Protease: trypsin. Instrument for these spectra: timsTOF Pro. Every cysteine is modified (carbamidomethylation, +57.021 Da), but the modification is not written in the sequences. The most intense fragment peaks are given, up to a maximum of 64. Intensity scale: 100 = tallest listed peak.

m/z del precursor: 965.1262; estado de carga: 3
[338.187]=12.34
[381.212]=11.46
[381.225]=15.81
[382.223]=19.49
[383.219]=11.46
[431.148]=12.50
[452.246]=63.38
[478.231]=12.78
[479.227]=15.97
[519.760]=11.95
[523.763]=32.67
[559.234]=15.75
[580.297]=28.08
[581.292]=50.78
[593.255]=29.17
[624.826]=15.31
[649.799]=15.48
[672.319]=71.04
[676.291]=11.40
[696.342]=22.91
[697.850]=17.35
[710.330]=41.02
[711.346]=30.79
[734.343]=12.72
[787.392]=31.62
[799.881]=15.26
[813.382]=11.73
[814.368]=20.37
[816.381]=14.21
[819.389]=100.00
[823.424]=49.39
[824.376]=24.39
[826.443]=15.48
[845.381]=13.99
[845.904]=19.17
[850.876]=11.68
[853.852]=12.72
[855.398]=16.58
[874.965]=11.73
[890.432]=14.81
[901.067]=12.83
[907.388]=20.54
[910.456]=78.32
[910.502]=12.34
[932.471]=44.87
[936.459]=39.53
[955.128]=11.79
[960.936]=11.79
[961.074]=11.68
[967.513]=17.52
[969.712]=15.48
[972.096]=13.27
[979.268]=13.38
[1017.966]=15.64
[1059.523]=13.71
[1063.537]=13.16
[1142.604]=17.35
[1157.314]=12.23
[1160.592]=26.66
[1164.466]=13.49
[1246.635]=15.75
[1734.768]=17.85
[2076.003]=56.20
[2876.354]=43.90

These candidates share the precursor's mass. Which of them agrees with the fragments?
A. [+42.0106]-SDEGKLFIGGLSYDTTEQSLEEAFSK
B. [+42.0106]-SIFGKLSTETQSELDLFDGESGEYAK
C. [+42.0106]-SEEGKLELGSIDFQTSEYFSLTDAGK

Answer A: [+42.0106]-SDEGKLFIGGLSYDTTEQSLEEAFSK. Matching b and y ions: 18 for A, 1 for B and 0 for C.

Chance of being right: 0.99
What each peak is: y3 at 381.21, b4 at 431.15, y4 at 452.25, y9++ at 519.76, b10++ at 523.76, b5 at 559.23, b11++ at 580.30, y5 at 581.29, b6 at 672.32, b13-H2O++ at 696.34, y6 at 710.33, y13-NH3++ at 734.34, b15++ at 813.38, b7 at 819.39, y7 at 823.42, y14++ at 824.38, b16-NH3++ at 855.40, y8 at 910.46, b8 at 932.47, b12 at 1246.64, y15 at 1734.77